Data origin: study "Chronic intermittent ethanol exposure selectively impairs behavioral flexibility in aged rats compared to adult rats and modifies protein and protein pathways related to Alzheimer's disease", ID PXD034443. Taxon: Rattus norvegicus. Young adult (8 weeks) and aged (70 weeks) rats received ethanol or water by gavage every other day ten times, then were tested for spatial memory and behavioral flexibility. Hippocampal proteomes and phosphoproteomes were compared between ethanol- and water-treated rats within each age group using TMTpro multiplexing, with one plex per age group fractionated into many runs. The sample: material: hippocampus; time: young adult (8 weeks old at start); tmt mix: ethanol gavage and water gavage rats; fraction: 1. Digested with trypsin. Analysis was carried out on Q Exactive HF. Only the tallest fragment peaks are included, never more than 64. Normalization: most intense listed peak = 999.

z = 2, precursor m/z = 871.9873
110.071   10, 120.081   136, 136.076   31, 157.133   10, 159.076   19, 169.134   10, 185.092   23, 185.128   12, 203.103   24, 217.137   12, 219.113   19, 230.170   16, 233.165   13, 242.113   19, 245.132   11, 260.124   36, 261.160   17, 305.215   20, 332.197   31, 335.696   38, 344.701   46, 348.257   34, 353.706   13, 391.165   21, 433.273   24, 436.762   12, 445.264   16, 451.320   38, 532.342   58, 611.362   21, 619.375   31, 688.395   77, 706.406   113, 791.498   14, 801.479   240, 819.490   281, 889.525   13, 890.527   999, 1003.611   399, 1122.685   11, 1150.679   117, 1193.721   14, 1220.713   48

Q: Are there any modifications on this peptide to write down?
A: Yes, list a TMTpro tag on the N-terminus.

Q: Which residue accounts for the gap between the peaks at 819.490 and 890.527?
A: The two peaks differ by 71.037; this matches alanine (A), residue mass 71.037.

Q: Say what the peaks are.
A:
433.273	b2 +[TMTpro]-GA
532.342	b3 +V
619.375	b4 +S
706.406	b5 +S
819.490	b6 +L
890.527	b7 +A
1003.611	b8 +L
1150.679	b9 +F
203.103	y2-H2O
260.124	y3-H2O
391.165	y4-H2O
688.395	b5-H2O
801.479	b6-H2O
791.498	a6
1122.685	a9
157.133	int LA-CO
159.076	int GT
185.128	int LA
217.137	int LM-CO
219.113	int FA
233.165	int LF-CO
245.132	int LM
261.160	int LF
332.197	int ALF
120.081	immonium F
305.215	whole tag

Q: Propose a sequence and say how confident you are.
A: [TMTpro]-GAVSSLALFALMGTT (prob. 0.99)

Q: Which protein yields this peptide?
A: Microsomal glutathione S-transferase 3 (Mgst3, D4ADS4), residues 184 to 198 (other genes whose proteins hold it: 1).